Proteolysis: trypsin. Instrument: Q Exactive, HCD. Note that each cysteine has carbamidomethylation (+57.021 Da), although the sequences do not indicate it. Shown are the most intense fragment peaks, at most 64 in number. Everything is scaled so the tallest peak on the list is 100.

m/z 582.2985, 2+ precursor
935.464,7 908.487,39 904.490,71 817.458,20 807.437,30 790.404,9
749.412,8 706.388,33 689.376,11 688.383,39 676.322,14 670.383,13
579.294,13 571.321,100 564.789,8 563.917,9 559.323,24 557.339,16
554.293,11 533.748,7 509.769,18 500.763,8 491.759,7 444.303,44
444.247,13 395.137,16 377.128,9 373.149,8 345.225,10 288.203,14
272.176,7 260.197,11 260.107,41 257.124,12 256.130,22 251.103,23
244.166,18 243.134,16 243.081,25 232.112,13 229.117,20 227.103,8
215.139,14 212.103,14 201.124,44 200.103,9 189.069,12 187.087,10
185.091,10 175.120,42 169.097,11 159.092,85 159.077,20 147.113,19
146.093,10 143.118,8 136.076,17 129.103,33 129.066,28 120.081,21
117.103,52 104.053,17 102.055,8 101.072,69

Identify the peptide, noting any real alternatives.
VCSFVPEAVR
Match probability: 0.99

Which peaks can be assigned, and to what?
102.06: immonium E | 120.08: immonium F | 175.12: y1 | 232.11: a2 | 260.11: b2 | 345.23: y3 | 377.13: CSF-18 internal | 395.14: CSF internal | 554.29: y5-17 | 571.32: y5 | 670.38: y6 | 817.46: y7 | 904.49: y8

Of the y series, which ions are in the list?
y1, y3, y5, y6, y7 and y8.

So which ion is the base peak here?
That peak, m/z 571.321, is y5: the last 5 residues (PEAVR), charge 1+.

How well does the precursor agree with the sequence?
We calculate m/z 582.2975, so the error is +1.7 ppm.

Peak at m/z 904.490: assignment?
The ion observed at m/z 904.490 is y8. It represents the last 8 residues (SFVPEAVR), charge 1+.